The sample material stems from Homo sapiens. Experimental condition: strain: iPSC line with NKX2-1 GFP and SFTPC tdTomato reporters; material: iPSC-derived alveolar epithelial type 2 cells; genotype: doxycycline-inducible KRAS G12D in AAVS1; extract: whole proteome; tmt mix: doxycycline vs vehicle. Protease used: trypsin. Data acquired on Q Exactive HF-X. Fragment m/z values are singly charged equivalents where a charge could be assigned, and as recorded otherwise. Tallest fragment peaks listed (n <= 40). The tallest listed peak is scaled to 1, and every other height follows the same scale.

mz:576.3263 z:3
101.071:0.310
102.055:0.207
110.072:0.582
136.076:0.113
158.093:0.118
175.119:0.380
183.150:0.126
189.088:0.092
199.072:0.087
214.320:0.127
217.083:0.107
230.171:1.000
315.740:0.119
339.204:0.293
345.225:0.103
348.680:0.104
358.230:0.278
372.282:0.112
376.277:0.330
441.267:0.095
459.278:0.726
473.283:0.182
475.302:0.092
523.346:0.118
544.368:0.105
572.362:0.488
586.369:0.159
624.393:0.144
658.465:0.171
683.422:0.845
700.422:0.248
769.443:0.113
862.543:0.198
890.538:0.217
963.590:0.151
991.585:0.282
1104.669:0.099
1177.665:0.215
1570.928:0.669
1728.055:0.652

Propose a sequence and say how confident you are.
1. (+229.16)-QTLQSEQPLQVAR (almost certain)

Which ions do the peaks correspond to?
101.071: Imm-Q, 102.055: Imm-E, 158.093: y1-NH3, 175.119: y1, 230.171: tag ion, 339.204: int. QPL, 345.225: y3, 358.230: b1, 441.267: b2-H2O, 459.278: b2, 473.283: y4, 544.368: a3, 572.362: b3, 586.369: y5, 683.422: y6, 700.422: b4, 769.443: b5-H2O

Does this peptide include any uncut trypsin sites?
Zero.

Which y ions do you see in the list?
y1, y3, y4, y5 and y6.

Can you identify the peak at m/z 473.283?
m/z 473.283 = y4; the last 4 residues (QVAR), charge 1+.

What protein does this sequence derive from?
26S proteasome regulatory subunit 7 (PSMC2, P35998), residues 85 to 97.